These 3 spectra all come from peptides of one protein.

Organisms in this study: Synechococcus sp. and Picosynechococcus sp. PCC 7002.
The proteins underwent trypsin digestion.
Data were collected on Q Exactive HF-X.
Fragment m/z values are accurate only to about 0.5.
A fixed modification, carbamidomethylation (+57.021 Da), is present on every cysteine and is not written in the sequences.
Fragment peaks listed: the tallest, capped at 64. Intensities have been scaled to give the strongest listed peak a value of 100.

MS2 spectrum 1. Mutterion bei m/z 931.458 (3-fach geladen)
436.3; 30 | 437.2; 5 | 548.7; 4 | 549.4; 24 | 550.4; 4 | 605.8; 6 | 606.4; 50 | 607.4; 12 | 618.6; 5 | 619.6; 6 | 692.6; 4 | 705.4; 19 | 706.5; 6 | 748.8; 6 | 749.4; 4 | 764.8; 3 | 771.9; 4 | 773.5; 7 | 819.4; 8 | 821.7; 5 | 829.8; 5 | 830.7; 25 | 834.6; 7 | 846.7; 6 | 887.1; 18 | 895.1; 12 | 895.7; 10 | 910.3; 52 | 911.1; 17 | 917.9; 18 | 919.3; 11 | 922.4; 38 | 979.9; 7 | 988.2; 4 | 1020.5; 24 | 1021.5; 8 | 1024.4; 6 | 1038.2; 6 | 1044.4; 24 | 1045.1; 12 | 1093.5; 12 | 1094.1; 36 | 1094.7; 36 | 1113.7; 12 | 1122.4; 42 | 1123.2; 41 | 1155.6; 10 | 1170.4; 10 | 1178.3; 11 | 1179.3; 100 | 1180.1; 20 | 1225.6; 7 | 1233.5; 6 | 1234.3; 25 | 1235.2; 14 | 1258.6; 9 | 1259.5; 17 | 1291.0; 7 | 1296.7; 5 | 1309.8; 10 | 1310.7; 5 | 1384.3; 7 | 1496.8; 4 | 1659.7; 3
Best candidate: IVIGEGERDDAPMLYIGEEVGICTR 0.99
Assigned peaks:
| m/z | ion |
|---|---|
| 436.3 | y3 |
| 549.4 | y4 |
| 606.4 | y5 |
| 705.4 | y6 |
| 1020.5 | y9 |
| 1296.7 | y11 |
| 819.4 | y14²⁺ |
| 1234.3 | y22²⁺ |
| 1291.0 | y23²⁺ |
| 1155.6 | b11 |
| 692.6 | b13²⁺ |
| 1496.8 | b14 |
| 830.7 | b15²⁺ |
| 887.1 | b16²⁺ |
| 1044.4 | b19²⁺ |
| 1094.1 | b20²⁺ |
| 1122.4 | b21²⁺ |
| 1179.3 | b22²⁺ |
| 1259.5 | b23²⁺ |
| 1309.8 | b24²⁺ |
| 821.7 | b15-H2O²⁺ |
| 1113.7 | b21-H2O²⁺ |
| 1170.4 | b22-H2O²⁺ |
| 437.2 | y3 isotope |
| 550.4 | y4 isotope |
| 607.4 | y5 isotope |
| 706.5 | y6 isotope |
| 1021.5 | y9 isotope |

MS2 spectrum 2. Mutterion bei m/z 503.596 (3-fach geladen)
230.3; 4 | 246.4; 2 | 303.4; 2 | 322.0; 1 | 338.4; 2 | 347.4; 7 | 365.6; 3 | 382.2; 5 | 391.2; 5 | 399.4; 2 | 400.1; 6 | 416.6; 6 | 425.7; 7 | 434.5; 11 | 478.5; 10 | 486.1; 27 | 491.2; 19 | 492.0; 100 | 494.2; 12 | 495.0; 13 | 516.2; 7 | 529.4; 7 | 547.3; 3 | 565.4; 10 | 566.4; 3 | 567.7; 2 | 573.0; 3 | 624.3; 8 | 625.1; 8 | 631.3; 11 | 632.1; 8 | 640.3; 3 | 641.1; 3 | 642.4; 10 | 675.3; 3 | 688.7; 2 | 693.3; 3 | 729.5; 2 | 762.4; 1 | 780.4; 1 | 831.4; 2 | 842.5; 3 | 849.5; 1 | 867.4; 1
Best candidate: TQSLVISSQSMTAR 0.99
Assigned peaks:
| m/z | ion |
|---|---|
| 478.5 | y4 |
| 565.4 | y5 |
| 693.3 | y6 |
| 780.4 | y7 |
| 867.4 | y8 |
| 434.5 | y8²⁺ |
| 491.2 | y9²⁺ |
| 230.3 | b2 |
| 529.4 | b5 |
| 642.4 | b6 |
| 729.5 | b7 |
| 365.6 | b7²⁺ |
| 547.3 | y5-H2O |
| 573.0 | b11-H2O²⁺ |
| 566.4 | y5 isotope |

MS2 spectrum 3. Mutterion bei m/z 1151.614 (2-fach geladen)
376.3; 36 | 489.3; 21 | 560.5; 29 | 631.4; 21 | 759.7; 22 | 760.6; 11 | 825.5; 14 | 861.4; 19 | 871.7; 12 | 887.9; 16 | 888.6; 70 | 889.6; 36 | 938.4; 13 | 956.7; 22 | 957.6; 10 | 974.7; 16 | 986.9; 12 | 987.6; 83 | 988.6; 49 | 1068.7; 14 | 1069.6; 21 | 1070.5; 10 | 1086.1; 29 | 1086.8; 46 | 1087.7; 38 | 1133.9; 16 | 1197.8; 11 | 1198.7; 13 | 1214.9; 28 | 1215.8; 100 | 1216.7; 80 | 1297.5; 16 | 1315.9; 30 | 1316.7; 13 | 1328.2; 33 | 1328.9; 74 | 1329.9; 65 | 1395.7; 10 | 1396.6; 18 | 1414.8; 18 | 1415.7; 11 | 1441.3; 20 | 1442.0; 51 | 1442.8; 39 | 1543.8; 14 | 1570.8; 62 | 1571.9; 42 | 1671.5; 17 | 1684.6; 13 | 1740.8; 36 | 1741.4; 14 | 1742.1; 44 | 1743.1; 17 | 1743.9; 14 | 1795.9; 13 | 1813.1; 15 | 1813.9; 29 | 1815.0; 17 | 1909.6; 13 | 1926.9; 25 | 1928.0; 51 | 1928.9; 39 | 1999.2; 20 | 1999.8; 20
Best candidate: MESTLGLEIIEVVEQAAIASAK 0.99
Assigned peaks:
| m/z | ion |
|---|---|
| 376.3 | y4 |
| 489.3 | y5 |
| 560.5 | y6 |
| 631.4 | y7 |
| 759.7 | y8 |
| 888.6 | y9 |
| 987.6 | y10 |
| 1086.8 | y11 |
| 1215.8 | y12 |
| 1328.9 | y13 |
| 1442.0 | y14 |
| 1570.8 | y15 |
| 1740.8 | y17 |
| 1086.1 | y21²⁺ |
| 861.4 | b8 |
| 974.7 | b9 |
| 1315.9 | b12 |
| 1414.8 | b13 |
| 1543.8 | b14 |
| 1813.9 | b17 |
| 1926.9 | b18 |
| 1068.7 | y11-H2O |
| 1197.8 | y12-H2O |
| 956.7 | b9-H2O |
| 1069.6 | b10-H2O |
| 1795.9 | b17-H2O |
| 1198.7 | b11-H2O or y12-NH3 |
| 760.6 | y8 isotope |
| 889.6 | y9 isotope |
| 957.6 | b9-H2O isotope |
| 988.6 | y10 isotope |
| 1070.5 | b10-H2O isotope |
| 1316.7 | b12 isotope |
| 1329.9 | y13 isotope |
| 1415.7 | b13 isotope |
| 1442.8 | y14 isotope |
| 1571.9 | y15 isotope |
| 1815.0 | b17 isotope |

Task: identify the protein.
D-fructose 1,6-bisphosphatase class 2/sedoheptulose 1,7-bisphosphatase (SYNPCC7002_A1301, B1XLK5, Picosynechococcus sp.).

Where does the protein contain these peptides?
MESTLGLEIIEVVEQAAIASAK (1-22), IVIGEGERDDAPMLYIGEEVGICTR (53-77), TQSLVISSQSMTAR (316-329).

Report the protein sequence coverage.
Coverage: 61 of 345 residues, 18%.